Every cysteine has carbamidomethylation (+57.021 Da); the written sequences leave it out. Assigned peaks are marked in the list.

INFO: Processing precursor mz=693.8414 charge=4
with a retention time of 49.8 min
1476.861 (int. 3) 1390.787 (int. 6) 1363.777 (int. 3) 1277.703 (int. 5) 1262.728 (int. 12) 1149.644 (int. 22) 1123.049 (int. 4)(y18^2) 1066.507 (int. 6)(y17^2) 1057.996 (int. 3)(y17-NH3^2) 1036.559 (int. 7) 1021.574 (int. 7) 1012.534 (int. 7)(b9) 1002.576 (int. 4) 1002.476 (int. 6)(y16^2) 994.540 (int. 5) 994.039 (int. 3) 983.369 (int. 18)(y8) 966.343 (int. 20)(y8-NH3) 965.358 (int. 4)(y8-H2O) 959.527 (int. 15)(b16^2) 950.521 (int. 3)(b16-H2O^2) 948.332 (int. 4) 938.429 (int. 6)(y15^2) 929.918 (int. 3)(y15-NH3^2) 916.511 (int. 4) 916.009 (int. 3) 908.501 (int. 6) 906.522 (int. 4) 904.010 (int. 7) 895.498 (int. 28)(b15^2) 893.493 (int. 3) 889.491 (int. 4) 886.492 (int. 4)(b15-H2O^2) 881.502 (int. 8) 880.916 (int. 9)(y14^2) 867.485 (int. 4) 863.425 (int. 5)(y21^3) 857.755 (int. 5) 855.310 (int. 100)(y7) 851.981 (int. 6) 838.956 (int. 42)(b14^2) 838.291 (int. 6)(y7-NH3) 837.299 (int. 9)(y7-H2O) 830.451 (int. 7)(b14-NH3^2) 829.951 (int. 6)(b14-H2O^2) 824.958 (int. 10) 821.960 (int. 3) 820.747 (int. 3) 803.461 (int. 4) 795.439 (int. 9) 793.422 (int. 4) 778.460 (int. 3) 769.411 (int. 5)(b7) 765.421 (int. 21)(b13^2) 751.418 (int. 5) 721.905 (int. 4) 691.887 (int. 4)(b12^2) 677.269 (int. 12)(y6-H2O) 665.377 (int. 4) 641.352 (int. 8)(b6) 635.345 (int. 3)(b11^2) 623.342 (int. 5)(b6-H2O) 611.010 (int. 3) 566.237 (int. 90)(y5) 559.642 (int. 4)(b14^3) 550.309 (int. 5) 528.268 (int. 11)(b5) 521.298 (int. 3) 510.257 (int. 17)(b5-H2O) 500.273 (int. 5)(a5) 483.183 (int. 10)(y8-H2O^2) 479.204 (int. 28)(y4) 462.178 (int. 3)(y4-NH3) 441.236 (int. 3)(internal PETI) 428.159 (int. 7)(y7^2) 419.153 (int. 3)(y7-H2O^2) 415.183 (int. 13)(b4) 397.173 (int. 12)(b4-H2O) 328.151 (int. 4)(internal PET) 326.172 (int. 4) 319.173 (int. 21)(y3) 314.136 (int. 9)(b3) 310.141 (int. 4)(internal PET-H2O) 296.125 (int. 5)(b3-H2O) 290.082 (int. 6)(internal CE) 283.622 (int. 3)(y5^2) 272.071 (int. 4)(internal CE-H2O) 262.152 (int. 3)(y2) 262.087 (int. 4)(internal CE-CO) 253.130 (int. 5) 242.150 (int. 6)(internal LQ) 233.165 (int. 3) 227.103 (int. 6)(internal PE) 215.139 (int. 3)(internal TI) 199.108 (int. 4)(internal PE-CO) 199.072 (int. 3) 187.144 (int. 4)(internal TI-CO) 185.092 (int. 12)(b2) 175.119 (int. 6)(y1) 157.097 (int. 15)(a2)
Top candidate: SPETILQKDTRLFFLQCESCGSR (confidence 99%)
Modifications: only the fixed ones
Formula: C118H190N34O39S2
Calculated monoisotopic mass: 2771.3371 Da
Mass error: -0.2 ppm
Share of listed intensity explained: 77%
Protein match: Eukaryotic translation initiation factor 2 subunit 2 (eIF2beta, P41375)
Location: 265-287
Protein's organism: Drosophila melanogaster
Precursor neutral mass: 2771.336 Da
Residues whose order the peaks leave open: S1-P2, T10-R11, C17-E18

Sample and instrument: Origin (species): Drosophila melanogaster. The sample: material: ovary; genotype: transgenic Zucchini-TurboID; treatment: bait: Zucchini-TurboID; extract: streptavidin-enriched biotinylated peptides. Proteins were digested with trypsin. Run on Orbitrap Eclipse, fragmented with HCD.